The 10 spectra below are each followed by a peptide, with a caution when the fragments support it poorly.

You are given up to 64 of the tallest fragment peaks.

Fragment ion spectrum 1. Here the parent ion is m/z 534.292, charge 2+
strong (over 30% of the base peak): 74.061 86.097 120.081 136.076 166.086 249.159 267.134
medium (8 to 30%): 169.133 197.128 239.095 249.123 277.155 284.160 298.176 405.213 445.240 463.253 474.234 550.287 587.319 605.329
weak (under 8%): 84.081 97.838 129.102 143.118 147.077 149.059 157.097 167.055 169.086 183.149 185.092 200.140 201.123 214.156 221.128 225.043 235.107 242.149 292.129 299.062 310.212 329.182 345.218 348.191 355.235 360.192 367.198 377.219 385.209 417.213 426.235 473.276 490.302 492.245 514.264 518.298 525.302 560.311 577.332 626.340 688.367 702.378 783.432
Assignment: LYAGLSPVTF - 99%
Peak labels: {"immonium T": 74.061, "immonium L/I": 86.097, "immonium F": 120.081, "immonium Y": 136.076, "internal-SP-CO": 157.097, "y1": 166.086, "internal-PV-CO": 169.133, "internal-SP": 185.092, "internal-PV": 197.128, "internal-LS": 201.123, "internal-YA": 235.107, "internal-AGL": 242.149, "y2-H2O": 249.123, "a2": 249.159, "y2": 267.134, "b2": 277.155, "internal-SPV": 284.160, "internal-YAG": 292.129, "internal-LSP": 298.176, "internal-AGLS": 329.182, "b3": 348.191, "a4": 377.219, "internal-SPVT": 385.209, "b4": 405.213, "y4-H2O": 445.240, "y4": 463.253, "a5": 490.302, "b5": 518.298, "y5": 550.287, "a6": 577.332, "b6-H2O": 587.319, "b6": 605.329, "b7": 702.378, "b8-H2O": 783.432}

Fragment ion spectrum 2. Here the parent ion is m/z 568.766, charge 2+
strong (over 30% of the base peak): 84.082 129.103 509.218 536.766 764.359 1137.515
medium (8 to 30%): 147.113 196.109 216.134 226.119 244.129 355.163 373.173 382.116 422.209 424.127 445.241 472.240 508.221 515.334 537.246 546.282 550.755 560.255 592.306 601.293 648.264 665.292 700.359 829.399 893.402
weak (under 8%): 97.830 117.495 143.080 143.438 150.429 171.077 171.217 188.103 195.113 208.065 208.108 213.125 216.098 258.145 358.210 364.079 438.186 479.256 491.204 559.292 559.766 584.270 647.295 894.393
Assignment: [Formyl]-SKEVQDM[Oxidation]QK - 85% or S[Formyl]KEVQDM[Oxidation]QK - 5%
Peak labels, taking the likeliest candidate: {"immonium K-NH3": 84.082, "y1-H2O": 129.103, "y1": 147.113, "a2": 216.134, "b2-H2O": 226.119, "b2": 244.129, "y2-NH3": 258.145, "b3-H2O": 355.163, "y3-CH4SO": 358.210, "b3": 373.173, "y3": 422.209, "b4": 472.240, "precursor-CH4SO++": 536.766, "precursor-H2O++": 559.766, "precursor-NH3++": 560.255, "y5-CH4SO": 601.293, "y5-NH3": 648.264, "y5": 665.292, "y6-CH4SO": 700.359, "y6": 764.359, "y7-CH4SO": 829.399, "y7": 893.402}

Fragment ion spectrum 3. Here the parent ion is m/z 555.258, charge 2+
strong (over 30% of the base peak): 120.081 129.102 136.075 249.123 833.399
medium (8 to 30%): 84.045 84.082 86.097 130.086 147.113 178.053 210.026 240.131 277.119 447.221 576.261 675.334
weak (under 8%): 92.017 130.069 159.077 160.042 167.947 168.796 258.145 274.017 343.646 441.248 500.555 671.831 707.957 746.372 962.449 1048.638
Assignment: FESAVED[Carbamidomethyl]QK - 70% or another sequence or form - 30%
Peak labels: {"immonium E-H2O": 84.045, "immonium K-NH3": 84.082, "immonium F": 120.081, "y1-H2O": 129.102, "y1-NH3": 130.086, "y1": 147.113, "internal-SA": 159.077, "a2": 249.123, "y2-NH3": 258.145, "b2": 277.119, "y3": 447.221, "y4": 576.261, "y5": 675.334, "y6": 746.372, "y7": 833.399, "y8": 962.449}

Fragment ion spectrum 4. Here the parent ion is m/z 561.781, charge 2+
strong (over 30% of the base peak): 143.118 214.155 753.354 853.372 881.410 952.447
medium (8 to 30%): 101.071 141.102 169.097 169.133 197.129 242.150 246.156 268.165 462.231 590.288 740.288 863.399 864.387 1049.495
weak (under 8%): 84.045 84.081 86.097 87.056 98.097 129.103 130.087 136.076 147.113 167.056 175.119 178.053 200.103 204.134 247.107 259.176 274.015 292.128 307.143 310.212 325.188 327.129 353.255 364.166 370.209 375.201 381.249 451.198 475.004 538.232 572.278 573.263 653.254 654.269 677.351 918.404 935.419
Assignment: [Carbamidomethyl]-LAQYQSEAR - 80% or another sequence or form - 20%
Peak labels: {"immonium E-H2O": 84.045, "immonium L/I": 86.097, "immonium Q": 101.071, "immonium Y": 136.076, "a1": 143.118, "y1": 175.119, "internal-AQ": 200.103, "a2": 214.155, "b2": 242.150, "y2": 246.156, "internal-QY": 292.128, "b3": 370.209, "y3": 375.201, "y4": 462.231, "y5-H2O": 572.278, "y5-NH3": 573.263, "y5": 590.288, "y6": 753.354, "y7-H2O": 863.399, "y7-NH3": 864.387, "y7": 881.410, "y8-NH3": 935.419, "y8": 952.447}

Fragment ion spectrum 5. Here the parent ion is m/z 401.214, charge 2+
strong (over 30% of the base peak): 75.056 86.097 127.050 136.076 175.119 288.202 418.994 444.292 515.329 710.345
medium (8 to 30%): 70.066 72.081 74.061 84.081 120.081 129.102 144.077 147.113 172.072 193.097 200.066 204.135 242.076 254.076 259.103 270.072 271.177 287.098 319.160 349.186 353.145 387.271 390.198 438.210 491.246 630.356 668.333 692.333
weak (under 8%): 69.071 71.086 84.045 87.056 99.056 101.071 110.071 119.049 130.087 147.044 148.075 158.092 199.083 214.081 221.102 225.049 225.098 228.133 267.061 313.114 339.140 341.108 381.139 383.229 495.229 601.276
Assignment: [Carbamidomethyl]-NDAGVIR - 85% or another sequence or form - 15%
Peak labels: {"immonium V": 72.081, "immonium L/I": 86.097, "immonium N": 87.056, "a1": 144.077, "y1-NH3": 158.092, "b1": 172.072, "y1": 175.119, "internal-AGV": 228.133, "a2": 259.103, "b2-NH3": 270.072, "y2-NH3": 271.177, "b2": 287.098, "y2": 288.202, "b3-NH3": 341.108, "y3": 387.271, "y4": 444.292, "y5": 515.329, "y6": 630.356}

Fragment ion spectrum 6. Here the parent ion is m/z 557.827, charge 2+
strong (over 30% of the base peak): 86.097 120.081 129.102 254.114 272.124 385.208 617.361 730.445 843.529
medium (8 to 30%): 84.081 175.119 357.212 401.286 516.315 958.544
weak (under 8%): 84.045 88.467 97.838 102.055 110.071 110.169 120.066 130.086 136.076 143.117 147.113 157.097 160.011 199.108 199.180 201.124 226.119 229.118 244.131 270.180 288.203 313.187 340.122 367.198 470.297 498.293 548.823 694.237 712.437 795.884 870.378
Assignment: K[Formyl]DLLTDILR - 60% or [Formyl]-KDLLTDILR - 30%
Peak labels, taking the likeliest candidate: {"immonium L/I": 86.097, "a1": 129.102, "y1": 175.119, "internal-DL-CO": 201.124, "internal-DL": 229.118, "a2": 244.131, "b2-H2O": 254.114, "b2": 272.124, "y2": 288.203, "a3": 357.212, "b3-H2O": 367.198, "b3": 385.208, "y3": 401.286, "a4": 470.297, "b4": 498.293, "y4": 516.315, "precursor-H2O++": 548.823, "y5": 617.361, "y6-H2O": 712.437, "y6": 730.445, "y7": 843.529}

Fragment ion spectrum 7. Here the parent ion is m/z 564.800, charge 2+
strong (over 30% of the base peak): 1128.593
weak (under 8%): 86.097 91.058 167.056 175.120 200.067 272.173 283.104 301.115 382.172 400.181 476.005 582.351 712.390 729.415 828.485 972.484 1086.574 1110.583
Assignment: [Formyl]-GGGTVFGPRPR - 85% or another sequence or form - 15%
Peak labels: {"y1": 175.120, "b3": 200.067, "y2": 272.173, "b4-H2O": 283.104, "b4": 301.115, "b5-H2O": 382.172, "b5": 400.181, "y5": 582.351, "y6-NH3": 712.390, "y6": 729.415, "y7": 828.485, "precursor": 1128.593}

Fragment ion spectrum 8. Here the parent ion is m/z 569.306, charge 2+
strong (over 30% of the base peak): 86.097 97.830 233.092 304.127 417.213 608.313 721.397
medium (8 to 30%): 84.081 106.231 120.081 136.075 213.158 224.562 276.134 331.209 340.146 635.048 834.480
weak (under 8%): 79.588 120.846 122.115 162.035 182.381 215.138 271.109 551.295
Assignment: [Formyl]-GFAIIGVNYR - 85% or another sequence or form - 15%
Peak labels: {"immonium L/I": 86.097, "immonium F": 120.081, "immonium Y": 136.075, "b2": 233.092, "a3": 276.134, "b3": 304.127, "b4": 417.213, "y4": 551.295, "y5": 608.313, "y6": 721.397, "y7": 834.480}

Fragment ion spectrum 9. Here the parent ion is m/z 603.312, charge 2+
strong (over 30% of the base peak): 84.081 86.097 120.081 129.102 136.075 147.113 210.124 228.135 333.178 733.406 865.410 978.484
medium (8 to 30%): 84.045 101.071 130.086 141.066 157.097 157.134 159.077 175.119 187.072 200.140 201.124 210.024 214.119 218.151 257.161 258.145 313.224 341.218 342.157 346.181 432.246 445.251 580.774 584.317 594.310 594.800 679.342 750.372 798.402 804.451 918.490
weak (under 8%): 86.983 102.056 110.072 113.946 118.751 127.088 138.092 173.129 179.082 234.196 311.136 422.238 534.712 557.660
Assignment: [Formyl]-KAIDAEQFQK - 50% or K[Formyl]AIDAEQFQK - 35%
Peak labels, taking the likeliest candidate: {"immonium E-H2O": 84.045, "immonium K-NH3": 84.081, "immonium L/I": 86.097, "immonium Q": 101.071, "immonium E": 102.056, "immonium F": 120.081, "a1": 129.102, "y1-NH3": 130.086, "y1": 147.113, "b1": 157.097, "internal-DA-CO": 159.077, "internal-DA": 187.072, "a2": 200.140, "b2-H2O": 210.124, "b2": 228.135, "y2-H2O": 257.161, "y2-NH3": 258.145, "a3": 313.224, "b3": 341.218, "y3": 422.238, "precursor-H2O++": 594.310, "precursor-NH3++": 594.800, "y5": 679.342, "y6": 750.372, "y7": 865.410, "y8": 978.484}

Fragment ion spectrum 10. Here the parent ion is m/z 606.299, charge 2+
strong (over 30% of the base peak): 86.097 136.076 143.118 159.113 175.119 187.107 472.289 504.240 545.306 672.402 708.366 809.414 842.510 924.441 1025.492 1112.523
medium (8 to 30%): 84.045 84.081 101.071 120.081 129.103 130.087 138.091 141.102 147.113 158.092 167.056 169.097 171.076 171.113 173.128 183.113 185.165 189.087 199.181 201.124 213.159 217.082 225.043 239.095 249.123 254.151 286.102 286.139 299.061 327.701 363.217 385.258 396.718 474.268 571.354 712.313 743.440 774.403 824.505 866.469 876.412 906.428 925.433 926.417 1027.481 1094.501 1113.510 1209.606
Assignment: VSTDTYAE[Carbamidomethyl]IR - 75% or another sequence or form - 25%
Peak labels: {"immonium L/I": 86.097, "immonium Y": 136.076, "y1-NH3": 158.092, "a2": 159.113, "b2-H2O": 169.097, "internal-ST-H2O": 171.076, "y1": 175.119, "b2": 187.107, "internal-ST": 189.087, "internal-TD": 217.082, "y3": 474.268, "y4": 545.306, "y5": 708.366, "y6": 809.414, "y7-H2O": 906.428, "y7": 924.441, "y8": 1025.492, "y9-H2O": 1094.501, "y9": 1112.523}

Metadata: The sample was obtained from Flavobacterium johnsoniae. The digesting enzyme was trypsin. Instrument of acquisition: Q Exactive Plus. Fragment peaks have been charge-reduced to 1+ wherever their charge could be determined.